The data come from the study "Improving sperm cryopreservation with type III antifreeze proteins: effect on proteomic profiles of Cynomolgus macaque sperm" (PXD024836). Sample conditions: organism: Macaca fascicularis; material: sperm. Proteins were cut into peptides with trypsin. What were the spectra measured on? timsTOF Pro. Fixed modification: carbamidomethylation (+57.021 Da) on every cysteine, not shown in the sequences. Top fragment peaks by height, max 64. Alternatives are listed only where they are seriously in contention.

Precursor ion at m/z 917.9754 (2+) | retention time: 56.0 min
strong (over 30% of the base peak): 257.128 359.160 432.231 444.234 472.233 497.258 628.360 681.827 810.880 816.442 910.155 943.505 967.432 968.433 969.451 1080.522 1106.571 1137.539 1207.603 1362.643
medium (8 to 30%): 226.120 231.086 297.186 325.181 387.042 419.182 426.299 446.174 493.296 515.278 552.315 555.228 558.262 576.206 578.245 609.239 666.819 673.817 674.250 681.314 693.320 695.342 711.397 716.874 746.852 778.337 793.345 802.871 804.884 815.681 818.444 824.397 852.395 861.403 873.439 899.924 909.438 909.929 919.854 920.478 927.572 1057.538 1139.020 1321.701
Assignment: SSIINLTSGLATSVTNEK
How sure: tentative, 60%
Next best: none
Annotation: [(515.278, "b5"), (628.360, "b6"), (711.397, "b7-H2O"), (816.442, "b8"), (1106.571, "y11"), (1207.603, "y12")]
Likely interfering peptide: ITQEPQGLGYWEAWR, charge 2, m/z 917.44; its peaks: y3 432.231, b4 472.233, y7 967.432, y8 1080.522, y9 1137.539, y11 1362.643